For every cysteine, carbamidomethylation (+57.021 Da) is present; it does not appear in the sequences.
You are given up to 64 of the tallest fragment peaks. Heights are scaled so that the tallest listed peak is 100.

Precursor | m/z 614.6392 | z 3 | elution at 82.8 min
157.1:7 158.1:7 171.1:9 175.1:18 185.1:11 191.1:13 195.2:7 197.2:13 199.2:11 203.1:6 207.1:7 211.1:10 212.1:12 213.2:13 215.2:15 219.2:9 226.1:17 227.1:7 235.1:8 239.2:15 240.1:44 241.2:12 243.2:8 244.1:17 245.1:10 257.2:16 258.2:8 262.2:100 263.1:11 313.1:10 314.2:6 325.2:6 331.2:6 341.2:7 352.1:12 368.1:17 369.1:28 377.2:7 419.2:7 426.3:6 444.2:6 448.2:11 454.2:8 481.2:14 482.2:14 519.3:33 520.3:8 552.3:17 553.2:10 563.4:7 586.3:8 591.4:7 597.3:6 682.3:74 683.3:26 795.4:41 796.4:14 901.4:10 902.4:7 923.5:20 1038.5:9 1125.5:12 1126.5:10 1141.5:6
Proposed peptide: QQEIAFSDKLYAADSR (prob. 99%)
Modifications: none; Molecular formula: C80H124N22O28; Share of listed intensity explained: 62%; Backbone bonds with an ion: 11 of 15; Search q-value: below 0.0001; Precursor neutral mass: 1840.896 Da; Residues whose order the peaks leave open: E3-F6
Peaks accounted for:
157.1 7 y1-H2O
158.1 7 ?
171.1 9 ?
175.1 18 y1
185.1 11 ?
191.1 13 ?
195.2 7 ?
197.2 13 ?
199.2 11 ?
203.1 6 ?
207.1 7 ?
211.1 10 ?
212.1 12 ?
213.2 13 ?
215.2 15 ?
219.2 9 ?
226.1 17 ?
227.1 7 ?
235.1 8 ?
239.2 15 b2-H2O
240.1 44 b2-NH3
241.2 12 ?
243.2 8 ?
244.1 17 y2-H2O
245.1 10 ?
257.2 16 b2
258.2 8 ?
262.2 100 y2
263.1 11 ?
313.1 10 ?
314.2 6 ?
325.2 6 ?
331.2 6 ?
341.2 7 ?
352.1 12 ?
368.1 17 b3-H2O
369.1 28 b3-NH3
377.2 7 y3
419.2 7 ?
426.3 6 ?
444.2 6 ?
448.2 11 y4
454.2 8 ?
481.2 14 b4-H2O
482.2 14 ?
519.3 33 y5
520.3 8 y5 M+1
552.3 17 b5-H2O
553.2 10 ?
563.4 7 y10²⁺
586.3 8 ?
591.4 7 ?
597.3 6 ?
682.3 74 y6
683.3 26 y6 M+1
795.4 41 y7
796.4 14 y7 M+1
901.4 10 b8-H2O
902.4 7 ?
923.5 20 y8
1038.5 9 y9
1125.5 12 y10
1126.5 10 y10 M+1
1141.5 6 ?

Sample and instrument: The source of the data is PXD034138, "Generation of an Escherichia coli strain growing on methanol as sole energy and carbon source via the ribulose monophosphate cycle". The biological source of the sample is Escherichia coli. The study compares the proteome of an ancestral methanol-dependent Escherichia coli strain (BW25113 ΔfrmA ΔtpiA expressing mdh, hps and phi) grown on methanol plus pyruvate with that of an evolved synthetic methylotroph grown on methanol alone. Five biological replicate cultures per strain were harvested at mid-exponential phase and analysed by label-free proteomics. Conditions of this sample: material: cells. Proteolytic enzyme: trypsin. Instrument | Orbitrap Fusion Lumos. Low-resolution MS/MS; allow 0.5 m/z on fragment masses.